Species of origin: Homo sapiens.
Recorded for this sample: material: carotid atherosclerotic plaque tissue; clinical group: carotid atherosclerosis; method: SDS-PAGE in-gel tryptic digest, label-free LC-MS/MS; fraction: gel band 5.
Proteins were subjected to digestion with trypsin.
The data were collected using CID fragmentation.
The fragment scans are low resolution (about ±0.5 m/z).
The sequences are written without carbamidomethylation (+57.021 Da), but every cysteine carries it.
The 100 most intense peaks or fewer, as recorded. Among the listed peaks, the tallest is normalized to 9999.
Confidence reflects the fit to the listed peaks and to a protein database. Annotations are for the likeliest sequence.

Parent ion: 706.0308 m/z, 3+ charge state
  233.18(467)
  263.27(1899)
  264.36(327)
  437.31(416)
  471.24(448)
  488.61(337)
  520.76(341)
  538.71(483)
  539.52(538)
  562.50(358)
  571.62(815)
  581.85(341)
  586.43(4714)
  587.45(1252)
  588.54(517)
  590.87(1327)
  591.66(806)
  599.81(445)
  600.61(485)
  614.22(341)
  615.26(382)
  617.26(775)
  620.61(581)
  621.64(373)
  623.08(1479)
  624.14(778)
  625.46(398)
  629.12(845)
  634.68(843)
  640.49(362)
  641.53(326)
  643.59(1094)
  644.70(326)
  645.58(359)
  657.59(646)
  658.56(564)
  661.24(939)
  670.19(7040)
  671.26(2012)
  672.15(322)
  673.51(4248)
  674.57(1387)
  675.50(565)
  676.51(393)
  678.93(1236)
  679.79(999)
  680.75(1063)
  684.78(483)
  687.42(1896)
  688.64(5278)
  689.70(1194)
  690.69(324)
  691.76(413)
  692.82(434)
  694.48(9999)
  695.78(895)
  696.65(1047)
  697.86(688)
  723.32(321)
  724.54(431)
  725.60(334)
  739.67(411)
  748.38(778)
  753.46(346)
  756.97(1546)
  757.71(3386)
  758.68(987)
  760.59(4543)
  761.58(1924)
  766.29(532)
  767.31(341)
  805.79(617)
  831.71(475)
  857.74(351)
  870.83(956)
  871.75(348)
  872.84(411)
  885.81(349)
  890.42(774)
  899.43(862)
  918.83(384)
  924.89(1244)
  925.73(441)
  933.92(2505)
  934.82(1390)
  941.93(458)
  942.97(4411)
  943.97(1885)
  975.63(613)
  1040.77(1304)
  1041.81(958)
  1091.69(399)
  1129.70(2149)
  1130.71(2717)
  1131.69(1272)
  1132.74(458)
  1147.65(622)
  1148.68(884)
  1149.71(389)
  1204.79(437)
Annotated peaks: b2 (233.18), y10^2 (488.61), b11^2 (571.62), y5 (586.43), y5 13C (587.45), b13-H2O^2 (634.68), b6-H2O (640.49), b13^2 (643.59), b14-H2O^2 (670.19), y6 (673.51), y6 13C (674.57), b14^2 (678.93), y14^2 (680.75), b7 (757.71), b7 13C (758.68), y7 (760.59), y7 13C (761.58), y18^2 (899.43), y19^2 or b19^2 (942.97), y10 (975.63), b10 (1040.77), b10 13C (1041.81)
Suggested sequence: TMSPIQVLAVTGSASSPEQGR
Match probability: 0.99
Modified residues: none; Precursor error: +3.6 ppm; Backbone bonds with an ion: 9 of 20; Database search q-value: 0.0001; Organism: Homo sapiens; Measured neutral mass: 2115.071 Da; Order not shown by the fragments: T1-M2, P4-V7, L8-V10, G12-S13, P17-R21